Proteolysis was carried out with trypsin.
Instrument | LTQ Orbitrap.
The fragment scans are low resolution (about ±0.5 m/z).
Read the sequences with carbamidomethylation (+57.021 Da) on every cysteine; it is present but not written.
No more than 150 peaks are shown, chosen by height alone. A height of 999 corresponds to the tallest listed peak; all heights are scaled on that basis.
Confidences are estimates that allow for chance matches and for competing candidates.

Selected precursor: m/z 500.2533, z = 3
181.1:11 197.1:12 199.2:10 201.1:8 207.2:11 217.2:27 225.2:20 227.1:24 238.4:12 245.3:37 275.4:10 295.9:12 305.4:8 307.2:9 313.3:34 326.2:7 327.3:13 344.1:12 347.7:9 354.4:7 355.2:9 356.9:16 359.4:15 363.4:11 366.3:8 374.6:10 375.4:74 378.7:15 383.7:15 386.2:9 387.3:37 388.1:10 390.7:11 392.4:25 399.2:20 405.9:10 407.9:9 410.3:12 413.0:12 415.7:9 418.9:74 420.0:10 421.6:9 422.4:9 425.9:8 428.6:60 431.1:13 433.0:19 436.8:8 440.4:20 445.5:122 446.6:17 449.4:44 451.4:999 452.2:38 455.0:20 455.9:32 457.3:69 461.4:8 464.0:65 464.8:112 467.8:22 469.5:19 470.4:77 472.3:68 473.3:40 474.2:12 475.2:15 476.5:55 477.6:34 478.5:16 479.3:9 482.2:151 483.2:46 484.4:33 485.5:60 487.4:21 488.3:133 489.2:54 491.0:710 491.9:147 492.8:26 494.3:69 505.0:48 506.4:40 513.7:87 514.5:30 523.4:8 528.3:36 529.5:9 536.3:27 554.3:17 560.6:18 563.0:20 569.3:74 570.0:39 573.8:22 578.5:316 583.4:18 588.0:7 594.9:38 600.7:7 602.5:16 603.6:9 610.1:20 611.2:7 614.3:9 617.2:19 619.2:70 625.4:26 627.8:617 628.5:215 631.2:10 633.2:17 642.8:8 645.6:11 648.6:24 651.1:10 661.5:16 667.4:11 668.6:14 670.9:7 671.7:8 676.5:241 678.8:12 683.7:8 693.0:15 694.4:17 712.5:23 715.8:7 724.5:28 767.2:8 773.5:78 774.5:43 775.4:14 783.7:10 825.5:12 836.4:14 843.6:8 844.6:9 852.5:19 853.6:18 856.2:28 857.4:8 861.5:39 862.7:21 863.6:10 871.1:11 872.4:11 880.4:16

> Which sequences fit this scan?
FPVEENASHLHGR[Label:13C(6)] [almost certain, 99%]

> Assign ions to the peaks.
217.2 is a2, 375.4 is y3, 451.4 is y12 3+, 488.3 is y4, 489.2 is y4 isotope, 513.7 is y9 2+, 578.5 is y10 2+, 625.4 is y5, 627.8 is y11 2+, 676.5 is y12 2+, 712.5 is y6

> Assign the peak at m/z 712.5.
m/z 712.5, ion y6, the last 6 residues (SHLHGR), charge 1+.